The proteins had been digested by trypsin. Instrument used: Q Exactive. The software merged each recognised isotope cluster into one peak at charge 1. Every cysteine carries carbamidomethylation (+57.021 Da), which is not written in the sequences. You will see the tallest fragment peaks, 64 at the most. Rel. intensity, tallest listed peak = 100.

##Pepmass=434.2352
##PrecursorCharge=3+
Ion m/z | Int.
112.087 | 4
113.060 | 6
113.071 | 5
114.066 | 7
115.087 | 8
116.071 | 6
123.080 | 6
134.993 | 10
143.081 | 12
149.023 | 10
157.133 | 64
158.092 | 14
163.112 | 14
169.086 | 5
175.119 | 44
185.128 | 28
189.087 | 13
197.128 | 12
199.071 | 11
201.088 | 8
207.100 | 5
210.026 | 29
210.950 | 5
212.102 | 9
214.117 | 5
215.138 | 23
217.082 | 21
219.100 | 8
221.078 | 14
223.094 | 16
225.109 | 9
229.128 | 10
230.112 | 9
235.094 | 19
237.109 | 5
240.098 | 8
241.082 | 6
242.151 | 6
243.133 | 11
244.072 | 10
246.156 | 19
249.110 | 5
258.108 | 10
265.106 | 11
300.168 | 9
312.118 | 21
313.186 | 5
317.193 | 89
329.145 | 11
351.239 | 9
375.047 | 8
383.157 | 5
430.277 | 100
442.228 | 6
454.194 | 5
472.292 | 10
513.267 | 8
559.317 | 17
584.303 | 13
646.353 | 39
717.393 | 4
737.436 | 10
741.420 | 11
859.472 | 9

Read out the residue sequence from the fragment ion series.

Neutral precursor mass: 1299.684 Da, from m/z 434.2352 at charge 3+.

y ions in order from the C-terminus, measured from water plus a proton (19.018):
y1 175.119: +156.101 = R
y2 246.156: +71.037 = A
y3 317.193: +71.037 = A
y4 430.277: +113.084 = L/I
y5 559.317: +129.040 = E
y6 646.353: +87.036 = S
y7 717.393: +71.040 = A
From the final y ion to the full peptide (MH+): 583.30 = a stretch of undetermined residues

b series from the N-terminal end, starting value H+ (1.007):
b2 185.128: +184.121 = maybe A + L/I; order not shown
b3 313.186: +128.058 = Q
b4 442.228: +129.042 = E
b5 513.267: +71.039 = A
b6 584.303: +71.036 = A

So far the sequence reads <184.121>QEAAASELAAR, with masses in place of the unread parts. Leu and Ile weigh the same, so both are written L.

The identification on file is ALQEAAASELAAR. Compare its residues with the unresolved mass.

AL weighs 184.121, for the gap of 184.121.
Peptide mass: 1299.678 Da (calculated).

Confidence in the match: 0.99
Fragment ions:
112.087: immonium R-NH3
115.087: AA-CO internal
143.081: AA internal
157.133: a(2)
158.092: y(1)-NH3
175.119: y(1)
185.128: b(2)
189.087: SE-CO internal
199.071: SE-H2O internal
201.088: EA internal
212.102: AAS-H2O internal
214.117: AAA internal
215.138: EL-CO internal
217.082: SE internal
229.128: y(2)-NH3
230.112: AAS internal
240.098: QE-H2O internal
242.151: LQ internal
243.133: EL internal
246.156: y(2)
258.108: QE internal
300.168: y(3)-NH3
313.186: b(3)
317.193: y(3)
329.145: QEA internal
430.277: y(4)
442.228: b(4)
513.267: b(5)
559.317: y(5)
584.303: b(6)
646.353: y(6)
717.393: y(7)